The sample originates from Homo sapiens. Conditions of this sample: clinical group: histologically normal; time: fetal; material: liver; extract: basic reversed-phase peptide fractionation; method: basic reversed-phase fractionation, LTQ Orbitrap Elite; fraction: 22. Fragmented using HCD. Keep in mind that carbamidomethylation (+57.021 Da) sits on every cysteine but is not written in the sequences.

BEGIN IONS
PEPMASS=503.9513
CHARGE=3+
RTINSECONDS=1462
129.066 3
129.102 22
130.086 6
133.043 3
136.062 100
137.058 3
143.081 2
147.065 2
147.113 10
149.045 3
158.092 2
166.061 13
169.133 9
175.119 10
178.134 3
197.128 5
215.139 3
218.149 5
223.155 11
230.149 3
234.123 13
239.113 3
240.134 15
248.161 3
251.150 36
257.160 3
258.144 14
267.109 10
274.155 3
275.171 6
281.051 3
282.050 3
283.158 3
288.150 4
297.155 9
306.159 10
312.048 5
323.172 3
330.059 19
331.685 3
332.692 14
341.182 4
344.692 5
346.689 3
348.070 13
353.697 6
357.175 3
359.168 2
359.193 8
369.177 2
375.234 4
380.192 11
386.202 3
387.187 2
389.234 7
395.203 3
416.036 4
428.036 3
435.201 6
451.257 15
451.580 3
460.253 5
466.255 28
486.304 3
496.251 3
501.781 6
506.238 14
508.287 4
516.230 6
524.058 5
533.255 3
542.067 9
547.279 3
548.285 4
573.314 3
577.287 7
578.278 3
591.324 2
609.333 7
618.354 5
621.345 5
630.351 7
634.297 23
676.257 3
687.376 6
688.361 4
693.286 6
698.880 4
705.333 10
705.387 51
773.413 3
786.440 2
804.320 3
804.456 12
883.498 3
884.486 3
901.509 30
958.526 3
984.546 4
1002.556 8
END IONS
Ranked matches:
- LHEKTPVSDRVTK - firm, 99%
Modified residues: none
Mass error: +0.6 ppm
Intensity explained: 42%
Peak annotations: y1-H2O 129.102; y1-NH3 130.086; y1 147.113; a2 223.155; y2-H2O 230.149; y2 248.161; b2 251.150; internal EKT-H2O 341.182; b6-H2O++ 344.692; b6++ 353.697; internal SDR 359.168; internal EKT 359.193; b3 380.192; internal HEK 395.203; y8++ 451.257; y12+++ 466.255; y4-NH3 486.304; internal HEKT 496.251; y9++ 501.781; b4 508.287; b5-H2O 591.324; b5 609.333; y5 618.354; y11-H2O++ 621.345; y11++ 630.351; y6-H2O 687.376; y6-NH3 688.361; y12++ 698.880; y6 705.387; y7-H2O 786.440; y7 804.456; y8-H2O 883.498; y8-NH3 884.486; y8 901.509; y9-H2O 984.546; y9 1002.556